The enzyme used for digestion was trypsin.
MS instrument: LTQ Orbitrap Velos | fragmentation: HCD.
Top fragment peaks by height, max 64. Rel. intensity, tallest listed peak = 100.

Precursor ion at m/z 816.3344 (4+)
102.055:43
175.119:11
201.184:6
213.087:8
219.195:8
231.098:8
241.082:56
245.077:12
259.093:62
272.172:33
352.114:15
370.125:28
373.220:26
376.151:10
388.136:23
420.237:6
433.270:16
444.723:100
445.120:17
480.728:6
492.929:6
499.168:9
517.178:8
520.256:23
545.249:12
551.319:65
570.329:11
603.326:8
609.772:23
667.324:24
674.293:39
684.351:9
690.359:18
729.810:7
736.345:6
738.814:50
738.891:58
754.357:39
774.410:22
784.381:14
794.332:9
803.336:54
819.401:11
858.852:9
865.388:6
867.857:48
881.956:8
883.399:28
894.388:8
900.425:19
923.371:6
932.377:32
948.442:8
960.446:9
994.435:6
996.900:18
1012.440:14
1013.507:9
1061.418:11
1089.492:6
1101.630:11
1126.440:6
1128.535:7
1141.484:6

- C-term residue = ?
  Arginine [R].

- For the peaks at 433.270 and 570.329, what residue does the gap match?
  The gap amounts to 137.059; the matching residue is histidine (H) at residue mass 137.059.

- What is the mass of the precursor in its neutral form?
  Subtract 1.00728 from the m/z and multiply the result by 4: 3261.308 Da.

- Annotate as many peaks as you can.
  y1 +R 175.119; y2 +P 272.172; y3 +T 373.220; y4 +M[+15.9949] 520.256; y5 +F 667.324; y6 +S 754.357; y7 +E 883.399; y8 +E 1012.440; y9 +E 1141.484; b1 +[+304.2054]-Q 433.270; b2 +H 570.329; b5 +C[+57.0215]TE 960.446; b5²⁺ 480.728; b6 +E 1089.492; b6²⁺ 545.249; b7²⁺ +E 609.772; b8²⁺ +E 674.293; b9²⁺ +E 738.814; b10²⁺ +E 803.336; b11²⁺ +E 867.857; b12²⁺ +E 932.377; b13²⁺ +E 996.900; b14²⁺ +E 1061.418; y5-CH4SO 603.326; y6-CH4SO 690.359; y6-H2O 736.345; y7-CH4SO 819.401; y7-H2O 865.388; y8-CH4SO 948.442; y8-H2O 994.435; b9-H2O²⁺ 729.810; b10-H2O²⁺ 794.332; b11-H2O²⁺ 858.852; b12-H2O²⁺ 923.371; int TE-H2O 213.087; int TE 231.098; int EE-H2O 241.082; int EE 259.093; int EEE-H2O 370.125; int EEE 388.136; int EEEE 517.178; imm(E) 102.055

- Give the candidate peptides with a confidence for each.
  [+304.2054]-QHC[+57.0215]TEEEEEEEEEEEEESFM[+15.9949]TPR (confident, 99%)

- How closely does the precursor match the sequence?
  The theoretical m/z is 816.3330, which gives an error of +1.7 ppm.